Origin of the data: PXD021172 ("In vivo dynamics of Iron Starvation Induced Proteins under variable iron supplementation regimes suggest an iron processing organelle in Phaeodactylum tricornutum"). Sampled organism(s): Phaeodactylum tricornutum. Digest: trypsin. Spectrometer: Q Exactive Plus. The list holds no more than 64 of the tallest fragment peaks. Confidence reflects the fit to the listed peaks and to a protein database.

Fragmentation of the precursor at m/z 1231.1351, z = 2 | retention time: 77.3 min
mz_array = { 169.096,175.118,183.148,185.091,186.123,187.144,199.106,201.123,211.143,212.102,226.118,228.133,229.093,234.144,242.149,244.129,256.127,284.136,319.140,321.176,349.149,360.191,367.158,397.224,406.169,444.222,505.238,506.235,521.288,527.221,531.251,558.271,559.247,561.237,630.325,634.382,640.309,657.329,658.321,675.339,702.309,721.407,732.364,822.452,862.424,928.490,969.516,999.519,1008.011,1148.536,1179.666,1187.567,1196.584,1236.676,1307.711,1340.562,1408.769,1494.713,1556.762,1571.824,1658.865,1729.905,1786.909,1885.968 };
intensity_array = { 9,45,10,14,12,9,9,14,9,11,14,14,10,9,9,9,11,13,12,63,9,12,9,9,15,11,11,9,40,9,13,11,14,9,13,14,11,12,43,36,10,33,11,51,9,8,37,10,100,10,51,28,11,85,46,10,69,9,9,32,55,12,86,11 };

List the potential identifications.
* GLSGFNVGASYTAGPLFTSLTVSSK, probability 99%

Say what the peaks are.
183.148 = PL-CO internal, 201.123 = LS internal, 211.143 = PL internal, 226.118 = AGP internal, 228.133 = VGA internal, 234.144 = y2, 319.140 = GFN internal, 321.176 = y3, 406.169 = SGFN internal, 444.222 = b5-H2O, 521.288 = y5, 558.271 = b6-H2O, 559.247 = b6-NH3, 634.382 = y6, 657.329 = b7-H2O, 658.321 = b7-NH3, 675.339 = b7, 721.407 = y7, 732.364 = b8, 822.452 = y8, 969.516 = y9, 1179.666 = y11, 1236.676 = y12, 1307.711 = y13, 1408.769 = y14, 1571.824 = y15, 1658.865 = y16, 1729.905 = y17, 1786.909 = y18, 1885.968 = y19

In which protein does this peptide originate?
Uncharacterized protein (PHATRDRAFT_50236, B7GDE6), residues 149 to 173.